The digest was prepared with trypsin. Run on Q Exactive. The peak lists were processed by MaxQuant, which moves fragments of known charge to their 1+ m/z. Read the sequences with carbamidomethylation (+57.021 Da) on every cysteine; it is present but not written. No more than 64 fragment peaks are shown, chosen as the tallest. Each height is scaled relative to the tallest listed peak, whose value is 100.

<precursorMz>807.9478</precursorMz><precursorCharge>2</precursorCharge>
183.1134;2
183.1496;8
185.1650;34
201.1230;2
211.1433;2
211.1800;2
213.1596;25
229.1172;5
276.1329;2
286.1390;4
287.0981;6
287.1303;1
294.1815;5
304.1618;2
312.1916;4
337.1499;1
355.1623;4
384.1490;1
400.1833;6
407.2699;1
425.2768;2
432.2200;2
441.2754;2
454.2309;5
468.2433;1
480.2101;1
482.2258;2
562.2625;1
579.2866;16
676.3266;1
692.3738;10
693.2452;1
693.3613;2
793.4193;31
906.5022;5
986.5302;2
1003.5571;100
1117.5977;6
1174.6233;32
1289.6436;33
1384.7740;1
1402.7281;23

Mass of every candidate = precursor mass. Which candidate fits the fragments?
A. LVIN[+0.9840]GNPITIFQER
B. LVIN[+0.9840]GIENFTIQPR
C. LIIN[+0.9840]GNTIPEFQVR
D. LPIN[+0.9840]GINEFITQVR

Candidate A.

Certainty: confident, 99%
Assigned peaks: y(2) 304.1618, y(3) 432.2200, y(4) 579.2866, y(5) 692.3738, y(6) 793.4193, y(7) 906.5022, y(8) 1003.5571, y(9) 1117.5977, y(10) 1174.6233, y(11) 1289.6436, y(12) 1402.7281, b(2) 213.1596, b(4) 441.2754, y(4)-NH3 562.2625, y(8)-NH3 986.5302, y(12)-NH3++ 693.3613, a(2) 185.1650, int(PI-CO) 183.1496, int(IN[+0.9840]-CO) 201.1230, int(PI) 211.1433, int(IN[+0.9840]) 229.1172, int(FQ) 276.1329, int(IN[+0.9840]G) 286.1390, int(N[+0.9840]GN) 287.0981, int(PIT-H2O) 294.1815, int(PIT) 312.1916, int(N[+0.9840]GNP) 384.1490, int(IN[+0.9840]GN) 400.1833, int(PITI) 425.2768